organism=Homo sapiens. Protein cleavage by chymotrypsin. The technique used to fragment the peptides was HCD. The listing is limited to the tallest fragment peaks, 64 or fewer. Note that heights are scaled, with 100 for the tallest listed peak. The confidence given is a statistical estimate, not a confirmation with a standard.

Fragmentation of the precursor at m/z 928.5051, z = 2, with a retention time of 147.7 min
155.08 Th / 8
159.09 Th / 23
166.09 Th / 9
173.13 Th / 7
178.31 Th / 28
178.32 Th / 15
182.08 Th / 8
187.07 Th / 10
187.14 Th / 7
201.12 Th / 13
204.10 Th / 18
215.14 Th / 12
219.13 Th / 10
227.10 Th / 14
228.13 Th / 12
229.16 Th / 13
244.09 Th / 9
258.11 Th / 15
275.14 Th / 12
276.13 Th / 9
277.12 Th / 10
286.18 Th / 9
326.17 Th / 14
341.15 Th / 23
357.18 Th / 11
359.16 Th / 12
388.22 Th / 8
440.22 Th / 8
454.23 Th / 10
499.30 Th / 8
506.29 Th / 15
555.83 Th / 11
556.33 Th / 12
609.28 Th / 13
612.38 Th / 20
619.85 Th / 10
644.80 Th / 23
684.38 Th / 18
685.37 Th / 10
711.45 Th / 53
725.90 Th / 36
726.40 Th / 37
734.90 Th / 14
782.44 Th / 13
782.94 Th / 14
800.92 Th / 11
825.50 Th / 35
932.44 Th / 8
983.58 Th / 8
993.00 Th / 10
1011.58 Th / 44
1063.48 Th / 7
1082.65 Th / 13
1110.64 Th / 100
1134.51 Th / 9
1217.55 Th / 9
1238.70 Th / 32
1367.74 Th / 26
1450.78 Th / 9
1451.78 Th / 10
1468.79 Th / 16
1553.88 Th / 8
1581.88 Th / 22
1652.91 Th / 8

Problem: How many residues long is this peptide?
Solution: 17 residues long.

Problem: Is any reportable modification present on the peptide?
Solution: Yes, list deamidation on Q12.

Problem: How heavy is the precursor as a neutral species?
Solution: Using (m/z − 1.00728) × 2, the mass is 1854.996 Da.

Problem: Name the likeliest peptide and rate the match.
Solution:
1) ARVTALVNWVQQ(deam)TLAAN (99%)

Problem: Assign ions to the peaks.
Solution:
1110.64 b10
711.45 b7
1011.58 b9
726.40 b13-H2O(2+) isotope
725.90 b13-H2O(2+)
825.50 b8
1238.70 b11
1367.74 b12
159.09 Imm-W
341.15 int(QQ(deam)T-H2O)
1581.88 b14
612.38 b6
204.10 y2
684.38 b12(2+)
1468.79 b13
506.29 b9(2+)
258.11 y3-NH3
782.94 b14-H2O(2+) isotope
734.90 b13(2+)
1082.65 a10
201.12 int(VT)
782.44 b14-H2O(2+)
228.13 int(VQ)
215.14 int(TL)
556.33 b10(2+) isotope
275.14 y3
359.16 int(QQ(deam)T)
555.83 b10(2+)
357.18 int(VQQ(deam))
187.07 y2-NH3
619.85 b11(2+)
1451.78 b13-H2O isotope
286.18 int(TAL)
1450.78 b13-H2O
1652.91 b15
983.58 a9
1553.88 a14
499.30 b5
388.22 y4
173.13 int(VT-CO)
187.14 int(TL-CO)

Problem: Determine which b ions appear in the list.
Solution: b5, b6, b7, b8, b9, b10, b11, b12, b13, b14 and b15.